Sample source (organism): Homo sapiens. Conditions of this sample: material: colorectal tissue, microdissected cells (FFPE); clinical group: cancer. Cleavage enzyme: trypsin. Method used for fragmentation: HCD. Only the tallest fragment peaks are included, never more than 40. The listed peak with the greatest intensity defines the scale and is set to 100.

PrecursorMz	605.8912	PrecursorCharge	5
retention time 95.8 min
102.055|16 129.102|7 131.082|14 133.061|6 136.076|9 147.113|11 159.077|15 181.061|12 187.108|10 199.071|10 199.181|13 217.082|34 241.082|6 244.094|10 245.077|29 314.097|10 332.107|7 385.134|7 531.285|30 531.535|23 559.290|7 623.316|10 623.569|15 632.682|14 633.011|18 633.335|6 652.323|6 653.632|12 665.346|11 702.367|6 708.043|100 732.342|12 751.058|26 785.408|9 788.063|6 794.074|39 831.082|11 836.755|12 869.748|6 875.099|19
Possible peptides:
#1 DESAN(deam)QEEPEARVPAQSESVRRPWEK - 50%
#2 DESANQ(deam)EEPEARVPAQSESVRRPWEK - 30%
#3 something unlisted - 20%
Source protein: Vasodilator-stimulated phosphoprotein (VASP, P50552) | Location: 287-312 | Species: Homo sapiens | Precursor neutral mass: 3024.420 Da
Peak annotations, taking the likeliest candidate:
102.055,imm(E)
129.102,y1-H2O
131.082,int SA-CO
147.113,y1
159.077,int SA
187.108,int SV
217.082,a2
244.094,int N(deam)Q
245.077,b2
314.097,b3-H2O
332.107,b3
385.134,b4-H2O
559.290,y4
632.682,y16+++
633.011,y16+++ M+1
708.043,y18+++
751.058,y19+++
785.408,y13++
794.074,y20+++
836.755,y21+++
875.099,y22+++